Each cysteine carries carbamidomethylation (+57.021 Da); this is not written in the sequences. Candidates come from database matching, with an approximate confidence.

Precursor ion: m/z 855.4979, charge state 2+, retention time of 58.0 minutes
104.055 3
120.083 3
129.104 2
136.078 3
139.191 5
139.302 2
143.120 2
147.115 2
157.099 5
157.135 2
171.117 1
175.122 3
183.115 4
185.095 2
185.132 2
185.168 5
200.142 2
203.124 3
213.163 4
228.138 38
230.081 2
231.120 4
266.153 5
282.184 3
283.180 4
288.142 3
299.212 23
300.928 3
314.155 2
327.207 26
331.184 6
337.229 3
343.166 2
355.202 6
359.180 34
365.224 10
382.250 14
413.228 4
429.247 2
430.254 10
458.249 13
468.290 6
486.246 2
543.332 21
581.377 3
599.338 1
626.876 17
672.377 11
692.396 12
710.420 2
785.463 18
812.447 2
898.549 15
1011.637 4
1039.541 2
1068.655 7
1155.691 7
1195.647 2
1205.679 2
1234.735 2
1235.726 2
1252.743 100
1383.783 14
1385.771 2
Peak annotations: 1252.743 = y12, 228.138 = b3, 359.180 = int(GAVM), 327.207 = b4, 299.212 = a4, 543.332 = y5, 785.463 = y7, 626.876 = y12^2, 898.549 = y8, 1383.783 = y13, 458.249 = b5, 692.396 = y13^2, 672.377 = y6, 430.254 = a5, 1155.691 = y11, 1068.655 = y10, 355.202 = int(PSGL), 468.290 = int(PSGLI), 157.099 = b2, 231.120 = int(VM), 1011.637 = y9, 175.122 = y1, 104.055 = Imm-M, 203.124 = int(VM-CO), 581.377 = int(PSGLII), 185.132 = int(AL), 157.135 = int(AL-CO), 200.142 = a3, 129.104 = a2, 812.447 = b9, 185.095 = int(PS), 1235.726 = y12-NH3, 429.247 = y4-NH3, 1234.735 = y12-H2O
Leading candidate: VGAVMPSGLIIEPSALR
Confidence: 99%
PTMs: none; Elemental formula: C76H132N20O22S; Theoretical neutral mass: 1708.9546 Da; Backbone bonds with an ion: 12 of 16; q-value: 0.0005

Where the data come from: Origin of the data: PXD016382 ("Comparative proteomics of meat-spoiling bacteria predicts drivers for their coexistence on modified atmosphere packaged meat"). Conditions of this sample: material: bacterial cells; medium: meat simulation medium; time: exponential growth phase. Proteins were proteolysed with trypsin. The instrument was Q Exactive HF-X, and the fragmentation method was HCD.